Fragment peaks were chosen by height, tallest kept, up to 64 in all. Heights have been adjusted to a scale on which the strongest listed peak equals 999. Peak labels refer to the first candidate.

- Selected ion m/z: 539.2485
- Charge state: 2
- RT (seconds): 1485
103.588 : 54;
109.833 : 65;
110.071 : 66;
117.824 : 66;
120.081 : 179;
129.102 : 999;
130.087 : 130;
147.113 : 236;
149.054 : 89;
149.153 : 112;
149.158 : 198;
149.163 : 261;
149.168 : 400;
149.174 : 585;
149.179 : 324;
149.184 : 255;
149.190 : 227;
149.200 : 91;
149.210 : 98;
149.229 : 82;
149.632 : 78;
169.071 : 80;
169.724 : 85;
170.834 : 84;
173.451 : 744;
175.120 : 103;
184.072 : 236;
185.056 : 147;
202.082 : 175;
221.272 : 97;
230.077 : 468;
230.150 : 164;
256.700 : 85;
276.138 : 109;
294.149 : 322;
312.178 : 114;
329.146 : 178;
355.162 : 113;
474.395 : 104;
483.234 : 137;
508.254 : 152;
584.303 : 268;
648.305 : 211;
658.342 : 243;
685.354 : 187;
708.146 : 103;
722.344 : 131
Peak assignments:
| m/z | ion |
|---|---|
| 147.113 | y1 |
| 294.149 | y2 |
| 648.305 | y5 |
| 230.077 | b2 |
| 329.146 | b3 |
| 129.102 | y1-H2O |
| 130.087 | y1-NH3 |
| 230.150 | y2-CH4SO |
| 276.138 | y2-H2O |
| 584.303 | y5-CH4SO |
| 685.354 | y6-CH4SO |
| 202.082 | a2 |
Leading candidate: NDVTPEQM[Oxidation]K (0.99)
Modifications: oxidation on M8 | Elemental formula: C43H72N12O18S | Error: +1.5 ppm | Bond coverage: 5 of 8 | Species: Fusobacterium nucleatum | Residues whose order the peaks leave open: N1-D2, P5-Q7

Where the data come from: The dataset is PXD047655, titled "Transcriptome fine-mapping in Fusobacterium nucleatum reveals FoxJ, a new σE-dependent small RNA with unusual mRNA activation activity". Species of origin: Fusobacterium nucleatum subsp. nucleatum ATCC 23726. The sample: strain: ATCC 23726; material: cells; genome: NZ_CP028109.1. The proteins were cleaved with trypsin. The measurements used Orbitrap Fusion as the mass spectrometer and HCD for fragmentation.